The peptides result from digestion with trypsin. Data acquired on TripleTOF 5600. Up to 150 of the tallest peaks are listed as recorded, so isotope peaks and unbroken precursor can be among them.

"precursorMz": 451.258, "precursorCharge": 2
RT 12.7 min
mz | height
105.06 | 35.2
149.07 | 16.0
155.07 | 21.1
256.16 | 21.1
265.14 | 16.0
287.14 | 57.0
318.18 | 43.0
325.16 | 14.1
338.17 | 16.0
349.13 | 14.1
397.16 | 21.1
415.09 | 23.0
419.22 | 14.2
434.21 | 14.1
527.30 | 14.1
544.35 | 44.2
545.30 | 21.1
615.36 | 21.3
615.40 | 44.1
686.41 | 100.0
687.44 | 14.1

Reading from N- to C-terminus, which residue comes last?
Lysine (K)

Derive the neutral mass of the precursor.
900.501 Da [(m/z − 1.00728) × 2].

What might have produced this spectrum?
SQAAIIGNK
Confidence: 90%

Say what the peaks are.
b_3: 287.14
y_3: 318.18
y_5: 544.35
y_7: 686.41